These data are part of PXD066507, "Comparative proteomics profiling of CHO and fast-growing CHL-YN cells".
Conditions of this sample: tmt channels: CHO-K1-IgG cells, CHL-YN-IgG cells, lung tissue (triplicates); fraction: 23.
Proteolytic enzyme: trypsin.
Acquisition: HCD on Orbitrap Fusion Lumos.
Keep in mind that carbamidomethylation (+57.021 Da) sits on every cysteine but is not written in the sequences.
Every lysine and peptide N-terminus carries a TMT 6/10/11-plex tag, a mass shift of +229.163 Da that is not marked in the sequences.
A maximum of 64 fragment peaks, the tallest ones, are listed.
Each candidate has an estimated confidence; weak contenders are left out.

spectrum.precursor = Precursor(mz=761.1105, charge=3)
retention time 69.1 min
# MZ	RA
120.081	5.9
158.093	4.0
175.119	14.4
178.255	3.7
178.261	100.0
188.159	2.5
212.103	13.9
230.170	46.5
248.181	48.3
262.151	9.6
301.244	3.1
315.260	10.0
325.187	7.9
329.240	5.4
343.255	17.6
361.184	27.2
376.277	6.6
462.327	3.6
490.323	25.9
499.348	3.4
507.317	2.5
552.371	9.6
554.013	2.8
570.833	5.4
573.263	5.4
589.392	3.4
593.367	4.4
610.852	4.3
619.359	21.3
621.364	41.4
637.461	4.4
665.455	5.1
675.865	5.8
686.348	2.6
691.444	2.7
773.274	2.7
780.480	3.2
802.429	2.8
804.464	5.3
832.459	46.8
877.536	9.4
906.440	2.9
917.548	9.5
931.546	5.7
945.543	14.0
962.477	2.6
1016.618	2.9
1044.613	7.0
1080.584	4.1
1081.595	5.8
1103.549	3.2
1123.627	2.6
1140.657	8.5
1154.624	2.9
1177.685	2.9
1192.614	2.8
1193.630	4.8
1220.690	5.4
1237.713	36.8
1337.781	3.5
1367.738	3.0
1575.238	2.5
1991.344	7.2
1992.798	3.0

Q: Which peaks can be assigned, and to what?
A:
imm(F): 120.081
y1-NH3: 158.093
y1: 175.119
int. PN: 212.103
tag ion: 230.170
a1: 315.260
int. PNL: 325.187
b1: 343.255
y3: 361.184
a2: 462.327
b2: 490.323
int. PPK: 552.371
y8++: 570.833
y5: 573.263
a3: 593.367
y9-NH3++: 610.852
y9++: 619.359
b3: 621.364
int. PPKI: 665.455
y6: 686.348
int. PKIPD: 780.480
a5: 804.464
b5: 832.459
int. PPKIPD: 877.536
a6: 917.548
b6: 945.543
a7: 1016.618
b7: 1044.613
y8-NH3: 1123.627
y8: 1140.657
y9: 1237.713

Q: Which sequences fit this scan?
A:
#1 LFMPNLVPPKIPDGER - confident, 99%

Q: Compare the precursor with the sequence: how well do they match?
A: +1.2 ppm, based on a calculated m/z of 761.1096.

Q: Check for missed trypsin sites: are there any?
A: Yes, 1; the enzyme did not cut after K10.

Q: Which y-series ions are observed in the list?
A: y1, y3, y5, y6, y8 and y9.